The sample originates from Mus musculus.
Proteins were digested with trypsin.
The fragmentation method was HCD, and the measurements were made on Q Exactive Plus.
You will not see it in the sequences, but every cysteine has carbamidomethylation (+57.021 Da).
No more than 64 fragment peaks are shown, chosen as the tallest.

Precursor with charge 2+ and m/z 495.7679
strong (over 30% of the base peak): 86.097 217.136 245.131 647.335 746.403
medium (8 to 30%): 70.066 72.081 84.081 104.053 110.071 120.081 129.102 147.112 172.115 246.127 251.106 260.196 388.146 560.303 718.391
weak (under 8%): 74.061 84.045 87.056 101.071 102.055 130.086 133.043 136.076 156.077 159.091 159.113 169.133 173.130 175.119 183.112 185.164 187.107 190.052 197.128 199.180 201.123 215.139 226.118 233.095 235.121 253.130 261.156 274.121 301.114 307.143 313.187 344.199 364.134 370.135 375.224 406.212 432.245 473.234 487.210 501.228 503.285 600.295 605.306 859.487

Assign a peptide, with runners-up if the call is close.
MLVSGAGDIK (very strong, 99%)

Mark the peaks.
  72.081 imm. V
  84.081 imm. K-NH3
  86.097 imm. L/I
  104.053 imm. M
  129.102 y1-H2O
  130.086 y1-NH3
  147.112 y1
  159.113 internal VS-CO
  187.107 internal VS
  217.136 a2
  245.131 b2
  260.196 y2
  301.114 internal GAGD
  344.199 b3
  375.224 y3
  432.245 y4
  503.285 y5
  560.303 y6
  647.335 y7
  746.403 y8
  859.487 y9

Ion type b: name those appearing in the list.
b2 and b3.

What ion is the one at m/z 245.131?
The ion at m/z 245.131 is b2, corresponding to the first 2 residues (ML), charge 1+.

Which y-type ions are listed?
y1, y2, y3, y4, y5, y6, y7, y8 and y9.

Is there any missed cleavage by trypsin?
It has none.